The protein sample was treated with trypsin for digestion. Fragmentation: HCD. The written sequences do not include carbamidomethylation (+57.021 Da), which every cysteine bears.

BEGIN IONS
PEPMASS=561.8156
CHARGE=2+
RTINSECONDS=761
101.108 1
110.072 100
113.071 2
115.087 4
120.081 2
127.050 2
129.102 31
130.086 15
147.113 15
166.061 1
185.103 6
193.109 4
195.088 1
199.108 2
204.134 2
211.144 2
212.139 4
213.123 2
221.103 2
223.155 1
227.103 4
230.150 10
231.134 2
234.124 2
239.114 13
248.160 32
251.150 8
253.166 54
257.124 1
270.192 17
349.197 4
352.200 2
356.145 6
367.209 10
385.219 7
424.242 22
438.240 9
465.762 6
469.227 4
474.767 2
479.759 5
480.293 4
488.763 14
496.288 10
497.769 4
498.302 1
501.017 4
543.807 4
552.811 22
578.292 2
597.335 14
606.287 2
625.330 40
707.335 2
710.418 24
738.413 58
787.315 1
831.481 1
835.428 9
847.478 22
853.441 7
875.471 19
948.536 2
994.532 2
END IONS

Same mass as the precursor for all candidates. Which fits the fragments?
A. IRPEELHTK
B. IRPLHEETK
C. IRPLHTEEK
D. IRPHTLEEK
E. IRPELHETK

Answer: A
The b and y ion matches total 12 for A, 7 for B, 6 for C, 6 for D and 8 for E.

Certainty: almost certain
Annotation: 101.108 -> K immonium, 110.072 -> H immonium, 129.102 -> y_1-H2O, 130.086 -> y_1-NH3, 147.113 -> y_1, 199.108 -> int. PE-CO, 221.103 -> int. HT-H2O, 223.155 -> int. LH-CO, 227.103 -> int. PE, 230.150 -> y_2-H2O, 231.134 -> y_2-NH3, 239.114 -> int. HT, 248.160 -> y_2, 251.150 -> int. LH, 253.166 -> b_2-NH3, 270.192 -> b_2, 352.200 -> int. LHT, 356.145 -> int. PEE, 367.209 -> y_3-H2O, 385.219 -> y_3, 438.240 -> b_7 2+, 469.227 -> int. PEEL, 479.759 -> b_8-H2O 2+, 480.293 -> y_4-H2O, 488.763 -> b_8 2+, 496.288 -> b_4, 498.302 -> y_4, 552.811 -> parent-H2O 2+, 597.335 -> a_5, 606.287 -> int. PEELH, 625.330 -> b_5, 707.335 -> int. PEELHT, 710.418 -> a_6, 738.413 -> b_6, 835.428 -> y_7-H2O, 847.478 -> a_7, 853.441 -> y_7, 875.471 -> b_7